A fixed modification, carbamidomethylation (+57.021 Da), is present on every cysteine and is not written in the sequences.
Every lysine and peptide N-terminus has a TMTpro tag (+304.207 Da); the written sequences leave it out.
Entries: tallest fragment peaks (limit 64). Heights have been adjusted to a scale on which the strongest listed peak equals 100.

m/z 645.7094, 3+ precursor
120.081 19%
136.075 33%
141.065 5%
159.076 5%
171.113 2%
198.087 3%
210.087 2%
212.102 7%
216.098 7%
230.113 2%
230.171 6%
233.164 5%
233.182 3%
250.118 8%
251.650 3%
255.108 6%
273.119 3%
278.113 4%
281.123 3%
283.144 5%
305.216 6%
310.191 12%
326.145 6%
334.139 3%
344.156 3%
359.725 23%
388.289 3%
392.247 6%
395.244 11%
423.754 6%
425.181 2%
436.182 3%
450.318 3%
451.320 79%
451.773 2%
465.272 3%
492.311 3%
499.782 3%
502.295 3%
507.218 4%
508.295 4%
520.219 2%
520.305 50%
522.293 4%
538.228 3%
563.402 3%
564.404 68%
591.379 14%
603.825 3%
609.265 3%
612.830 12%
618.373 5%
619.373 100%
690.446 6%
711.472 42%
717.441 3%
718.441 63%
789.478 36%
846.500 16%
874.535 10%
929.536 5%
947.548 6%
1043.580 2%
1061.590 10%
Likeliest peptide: SQVVAGTNYFIK (prob. 0.99)
Chemical formula: C77[13C]14H145N17[15N]4O24
Theoretical neutral mass: 1934.1122 Da
Mass error: -3.0 ppm
Share of listed intensity explained: 81%
Cleavages seen: 11 of 11
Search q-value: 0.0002
Source protein: Cystatin-B (CSTB, P04080)
Species: Homo sapiens
Order not fixed by the main ion series: none
Peaks accounted for: {"F immonium": 120.081, "Y immonium": 136.075, "int(GT-H2O)": 141.065, "int(GT)": 159.076, "int(VA)": 171.113, "int(TN-H2O)": 198.087, "int(AGT-H2O)": 212.102, "int(TN)": 216.098, "int(AGT)": 230.113, "int(NY-CO)": 250.118, "int(GTN-H2O)": 255.108, "int(GTN)": 273.119, "int(NY)": 278.113, "tag ion": 305.216, "int(AGTN)": 344.156, "b1+": 392.247, "int(NYF)": 425.181, "int(GTNY)": 436.182, "y1+": 451.320, "a2+": 492.311, "b2-H2O+": 502.295, "b2+": 520.305, "y2+": 564.404, "a3+": 591.379, "b3+": 619.373, "a4+": 690.446, "y3+": 711.472, "b4+": 718.441, "b5+": 789.478, "b6+": 846.500, "y4+": 874.535, "b7-H2O+": 929.536, "b7+": 947.548, "b8-H2O+": 1043.580, "b8+": 1061.590}

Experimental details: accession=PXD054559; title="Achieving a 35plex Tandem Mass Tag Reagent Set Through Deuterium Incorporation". Sample: Homo sapiens. Conditions of this sample: material: cells. Digestion protease: trypsin. Fragmentation | HCD.